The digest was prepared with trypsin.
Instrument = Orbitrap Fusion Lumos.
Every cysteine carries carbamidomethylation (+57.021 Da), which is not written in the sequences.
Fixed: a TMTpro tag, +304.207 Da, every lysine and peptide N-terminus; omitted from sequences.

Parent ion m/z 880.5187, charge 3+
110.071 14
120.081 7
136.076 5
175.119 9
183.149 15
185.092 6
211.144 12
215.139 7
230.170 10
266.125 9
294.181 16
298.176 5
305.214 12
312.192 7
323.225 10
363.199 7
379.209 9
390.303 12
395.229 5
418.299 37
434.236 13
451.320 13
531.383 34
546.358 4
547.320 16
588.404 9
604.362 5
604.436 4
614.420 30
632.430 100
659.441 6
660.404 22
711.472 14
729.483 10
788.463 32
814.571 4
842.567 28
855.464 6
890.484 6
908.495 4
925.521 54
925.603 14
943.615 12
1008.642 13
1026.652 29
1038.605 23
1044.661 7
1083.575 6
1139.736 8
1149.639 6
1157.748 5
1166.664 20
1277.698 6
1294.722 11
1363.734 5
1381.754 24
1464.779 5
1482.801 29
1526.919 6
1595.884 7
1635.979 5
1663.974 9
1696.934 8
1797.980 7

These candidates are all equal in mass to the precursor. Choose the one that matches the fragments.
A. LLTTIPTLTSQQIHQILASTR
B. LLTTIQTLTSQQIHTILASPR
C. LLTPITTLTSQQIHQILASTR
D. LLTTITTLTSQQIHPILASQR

Option C. Matches (b and y ions) = 20 for A, 4 for B, 23 for C and 4 for D.

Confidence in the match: 0.99
Peak labels:
* 110.07 = Imm-H
* 175.12 = y1
* 183.15 = internal-PI-CO
* 211.14 = internal-PI
* 215.14 = internal-LT
* 266.13 = internal-HQ
* 294.18 = internal-LTP-H2O
* 305.21 = tag ion
* 312.19 = internal-LTP
* 363.20 = y3
* 379.21 = internal-QIH
* 390.30 = a1
* 418.30 = b1
* 434.24 = y4
* 531.38 = b2
* 547.32 = y5
* 604.44 = a3
* 614.42 = b3-H2O
* 632.43 = b3
* 660.40 = y6
* 711.47 = b4-H2O
* 729.48 = b4
* 788.46 = y7
* 814.57 = a5
* 842.57 = b5
* 890.48 = y16-H2O^2
* 908.50 = y8-NH3
* 925.52 = y8
* 925.60 = b6-H2O
* 943.62 = b6
* 1026.65 = b7-H2O
* 1038.61 = y9
* 1044.66 = b7
* 1139.74 = b8-H2O
* 1149.64 = y10-NH3
* 1157.75 = b8
* 1166.66 = y10
* 1277.70 = y11-NH3
* 1294.72 = y11
* 1363.73 = y12-H2O
* 1381.75 = y12
* 1464.78 = y13-H2O
* 1482.80 = y13
* 1595.88 = y14
* 1696.93 = y15
* 1797.98 = y16